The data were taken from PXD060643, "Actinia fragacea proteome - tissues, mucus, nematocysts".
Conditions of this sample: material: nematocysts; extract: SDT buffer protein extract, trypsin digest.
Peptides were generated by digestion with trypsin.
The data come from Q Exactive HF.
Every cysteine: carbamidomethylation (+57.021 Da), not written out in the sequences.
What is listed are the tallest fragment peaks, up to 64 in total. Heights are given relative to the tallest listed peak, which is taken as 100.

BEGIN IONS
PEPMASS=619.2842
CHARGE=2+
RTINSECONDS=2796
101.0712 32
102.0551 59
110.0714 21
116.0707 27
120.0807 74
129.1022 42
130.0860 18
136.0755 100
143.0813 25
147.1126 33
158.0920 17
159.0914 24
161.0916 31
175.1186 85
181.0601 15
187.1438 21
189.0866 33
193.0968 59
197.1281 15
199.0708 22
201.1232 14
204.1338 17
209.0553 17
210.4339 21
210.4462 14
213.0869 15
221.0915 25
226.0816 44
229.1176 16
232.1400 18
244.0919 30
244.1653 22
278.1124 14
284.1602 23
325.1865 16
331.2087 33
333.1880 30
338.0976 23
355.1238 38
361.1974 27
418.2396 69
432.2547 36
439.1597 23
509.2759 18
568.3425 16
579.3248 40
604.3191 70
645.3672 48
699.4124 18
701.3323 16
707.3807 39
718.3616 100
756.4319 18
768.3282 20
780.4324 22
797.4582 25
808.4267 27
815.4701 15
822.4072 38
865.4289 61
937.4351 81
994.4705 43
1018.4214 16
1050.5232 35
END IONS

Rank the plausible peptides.
ENEFNWSGVR (prob. 0.99)

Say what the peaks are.
y1 175.1186
y3 331.2087
y4 418.2396
y5 604.3191
y6 718.3616
y7 865.4289
y8 994.4705
b2 244.0919
y1-NH3 158.0920
y6-NH3 701.3323
b2-H2O 226.0816
b3-H2O 355.1238
a1 102.0551
F immonium 120.0807
W immonium 159.0914

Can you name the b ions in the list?
b2.

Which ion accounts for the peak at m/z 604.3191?
The annotation at m/z 604.3191 is y5, which stands for the last 5 residues (WSGVR), charge 1+.